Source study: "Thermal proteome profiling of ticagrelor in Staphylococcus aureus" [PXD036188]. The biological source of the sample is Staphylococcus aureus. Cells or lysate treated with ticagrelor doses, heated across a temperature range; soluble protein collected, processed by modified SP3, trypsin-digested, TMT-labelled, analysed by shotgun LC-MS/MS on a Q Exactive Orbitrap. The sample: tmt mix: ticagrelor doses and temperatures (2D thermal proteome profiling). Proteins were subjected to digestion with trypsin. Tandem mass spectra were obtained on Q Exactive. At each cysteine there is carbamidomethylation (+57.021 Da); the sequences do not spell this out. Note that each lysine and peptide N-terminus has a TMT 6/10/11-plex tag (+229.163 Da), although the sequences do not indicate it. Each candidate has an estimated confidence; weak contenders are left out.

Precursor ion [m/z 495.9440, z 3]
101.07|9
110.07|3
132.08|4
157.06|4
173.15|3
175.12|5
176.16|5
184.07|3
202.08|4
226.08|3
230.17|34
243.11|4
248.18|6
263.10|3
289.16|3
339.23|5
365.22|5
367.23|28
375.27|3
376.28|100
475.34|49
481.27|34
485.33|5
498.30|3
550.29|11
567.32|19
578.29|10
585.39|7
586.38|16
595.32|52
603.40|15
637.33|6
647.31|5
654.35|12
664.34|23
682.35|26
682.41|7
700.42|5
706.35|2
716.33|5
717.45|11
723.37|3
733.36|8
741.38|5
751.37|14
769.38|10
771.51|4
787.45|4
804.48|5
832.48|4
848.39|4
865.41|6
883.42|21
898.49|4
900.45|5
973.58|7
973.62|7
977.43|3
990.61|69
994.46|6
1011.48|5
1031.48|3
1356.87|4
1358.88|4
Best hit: HNNSSNQVK [0.99]
Formula: C56[13C]8H106N18[15N]2O20
Theoretical neutral mass: 1484.8101 Da
Precursor mass error: +0.0 ppm
Bond coverage: 8 of 8
Measured neutral mass: 1484.810 Da
Annotation:
immonium Q: 101.07
immonium H: 110.07
internal NS-H2O: 184.07
internal NS: 202.08
whole tag: 230.17
internal NQ: 243.11
b3-H2O 2+: 289.16
a1: 339.23
b1: 367.23
y1: 376.28
y2: 475.34
b2: 481.27
a3: 567.32
b3-NH3: 578.29
y3-H2O: 585.39
y3-NH3: 586.38
b3: 595.32
y3: 603.40
a4: 654.35
b4-H2O: 664.34
b4: 682.35
y4-NH3: 700.42
y4: 717.45
a5: 741.38
b5-H2O: 751.37
b5: 769.38
y5-NH3: 787.45
y5: 804.48
b6-H2O: 865.41
b6: 883.42
b7-NH3: 994.46
b7: 1011.48